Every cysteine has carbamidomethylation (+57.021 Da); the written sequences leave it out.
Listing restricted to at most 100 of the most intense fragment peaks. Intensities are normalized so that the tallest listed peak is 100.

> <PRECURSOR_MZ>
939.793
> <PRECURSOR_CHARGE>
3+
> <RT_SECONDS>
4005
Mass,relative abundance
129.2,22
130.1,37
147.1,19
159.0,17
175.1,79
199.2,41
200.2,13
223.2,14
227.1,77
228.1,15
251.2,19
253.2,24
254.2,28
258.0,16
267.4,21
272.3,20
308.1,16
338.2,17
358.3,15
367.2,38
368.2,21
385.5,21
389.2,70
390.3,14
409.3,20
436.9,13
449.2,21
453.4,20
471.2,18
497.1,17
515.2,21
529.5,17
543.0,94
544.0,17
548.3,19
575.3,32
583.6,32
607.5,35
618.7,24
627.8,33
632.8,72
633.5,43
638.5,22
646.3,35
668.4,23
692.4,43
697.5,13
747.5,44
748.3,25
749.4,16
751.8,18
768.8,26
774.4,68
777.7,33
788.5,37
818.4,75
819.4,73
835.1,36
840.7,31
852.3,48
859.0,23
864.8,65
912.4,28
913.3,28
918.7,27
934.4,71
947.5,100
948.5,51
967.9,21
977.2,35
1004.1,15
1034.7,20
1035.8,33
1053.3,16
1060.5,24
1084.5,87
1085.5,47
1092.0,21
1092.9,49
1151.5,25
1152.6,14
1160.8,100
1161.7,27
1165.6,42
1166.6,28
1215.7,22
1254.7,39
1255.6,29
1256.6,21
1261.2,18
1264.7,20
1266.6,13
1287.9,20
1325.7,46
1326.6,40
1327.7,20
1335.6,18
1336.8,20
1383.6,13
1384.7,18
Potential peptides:
1. LLASLHDDEGNVAVEGLHEATAADVDR, 99%
Calculated mass: 2816.3577 Da
Explained intensity: 43%
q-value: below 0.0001
Observed mass: 2816.357 Da
Matched peaks: 175.1 = y(1), 389.2 = y(3), 575.3 = y(5), 646.3 = y(6), 747.5 = y(7), 818.4 = y(8), 947.5 = y(9), 1084.5 = y(10), 1254.7 = y(12), 627.8 = y(12) 2+, 1383.6 = y(13), 692.4 = y(13) 2+, 777.7 = y(15) 2+, 912.4 = y(18) 2+, 977.2 = y(19) 2+, 1034.7 = y(20) 2+, 1092.0 = y(21) 2+, 1160.8 = y(22) 2+, 840.7 = y(24) 3+, 227.1 = b(2), 1165.6 = b(11), 632.8 = b(12) 2+, 1335.6 = b(13), 668.4 = b(13) 2+, 199.2 = a(2), 1264.7 = b(25) 2+ or b(12), 390.3 = y(3) isotope, 948.5 = y(9) isotope, 1085.5 = y(10) isotope, 1166.6 = b(11) isotope, 1255.6 = y(12) isotope

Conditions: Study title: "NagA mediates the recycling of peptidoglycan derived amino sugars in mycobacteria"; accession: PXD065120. The sample analysed here came from Mycolicibacterium smegmatis. Proteins were digested with trypsin. Spectra from Orbitrap Fusion. Fragment tolerance: 0.5 m/z.